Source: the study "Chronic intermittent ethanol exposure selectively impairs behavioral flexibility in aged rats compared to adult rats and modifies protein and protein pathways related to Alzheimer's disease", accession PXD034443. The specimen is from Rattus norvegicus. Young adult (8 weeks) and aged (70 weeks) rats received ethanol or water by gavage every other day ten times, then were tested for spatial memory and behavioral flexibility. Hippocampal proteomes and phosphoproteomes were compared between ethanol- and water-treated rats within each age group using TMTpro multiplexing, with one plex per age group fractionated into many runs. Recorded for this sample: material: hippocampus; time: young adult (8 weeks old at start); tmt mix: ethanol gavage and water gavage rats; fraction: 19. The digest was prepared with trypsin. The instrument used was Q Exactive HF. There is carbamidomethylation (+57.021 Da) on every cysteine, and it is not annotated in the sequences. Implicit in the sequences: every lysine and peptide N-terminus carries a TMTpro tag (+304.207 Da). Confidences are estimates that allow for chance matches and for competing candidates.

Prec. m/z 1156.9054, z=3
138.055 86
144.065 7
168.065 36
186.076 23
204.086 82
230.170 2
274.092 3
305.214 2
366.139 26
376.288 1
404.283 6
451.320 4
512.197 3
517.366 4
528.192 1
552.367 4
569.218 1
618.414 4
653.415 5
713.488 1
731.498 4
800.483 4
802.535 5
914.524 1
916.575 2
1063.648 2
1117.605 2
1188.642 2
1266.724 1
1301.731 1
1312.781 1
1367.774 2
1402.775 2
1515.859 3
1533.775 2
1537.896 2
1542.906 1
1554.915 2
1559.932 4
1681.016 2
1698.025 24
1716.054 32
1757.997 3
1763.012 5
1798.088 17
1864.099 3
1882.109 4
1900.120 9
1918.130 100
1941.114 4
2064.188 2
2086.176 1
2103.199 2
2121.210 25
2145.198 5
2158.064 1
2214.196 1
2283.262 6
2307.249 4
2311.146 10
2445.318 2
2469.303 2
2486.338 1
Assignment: no confident match